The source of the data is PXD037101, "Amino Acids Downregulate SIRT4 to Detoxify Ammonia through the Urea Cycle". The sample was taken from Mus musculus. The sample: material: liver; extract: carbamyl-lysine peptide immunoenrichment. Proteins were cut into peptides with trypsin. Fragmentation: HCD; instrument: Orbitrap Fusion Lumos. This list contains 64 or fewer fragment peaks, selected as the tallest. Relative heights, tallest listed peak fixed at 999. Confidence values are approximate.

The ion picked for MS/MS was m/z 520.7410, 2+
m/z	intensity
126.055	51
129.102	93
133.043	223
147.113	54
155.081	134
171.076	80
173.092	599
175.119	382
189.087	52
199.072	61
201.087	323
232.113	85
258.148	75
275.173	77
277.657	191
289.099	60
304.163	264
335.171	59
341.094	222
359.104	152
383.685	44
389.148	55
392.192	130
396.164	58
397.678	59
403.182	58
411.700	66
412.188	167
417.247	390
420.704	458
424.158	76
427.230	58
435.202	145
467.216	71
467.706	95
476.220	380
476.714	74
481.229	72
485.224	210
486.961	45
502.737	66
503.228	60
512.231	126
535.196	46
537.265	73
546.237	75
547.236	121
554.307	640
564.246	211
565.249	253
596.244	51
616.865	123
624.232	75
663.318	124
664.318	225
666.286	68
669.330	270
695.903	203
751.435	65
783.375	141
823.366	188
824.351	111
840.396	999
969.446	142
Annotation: 175.119 (y1 +R), 304.163 (y2 +E), 417.247 (y3 +I), 554.307 (y4 +H), 277.657 (y4++), 669.330 (y5 +D), 335.171 (y5++), 783.375 (y6 +N), 392.192 (y6++), 840.396 (y7 +G), 420.704 (y7++), 969.446 (y8 +E), 485.224 (y8++), 201.087 (b2 +AE), 823.366 (y7-NH3), 411.700 (y7-H2O++), 412.188 (y7-NH3++), 476.220 (y8-H2O++), 476.714 (y8-NH3++), 173.092 (a2), 512.231 (parent-NH3++), 424.158 (int(GNDH))
Sequence: AEGNDHIER
Confidence in the match: 0.99
Competing matches: none close
Modified residues: none; Chemical formula: C41H65N15O17; Theoretical neutral mass: 1039.4683 Da; Error: -0.8 ppm; Intensity explained: 60%; From protein: BOS complex subunit NOMO1 (Nomo1, Q6GQT9); Organism: Mus musculus; Precursor neutral mass: 1039.467 Da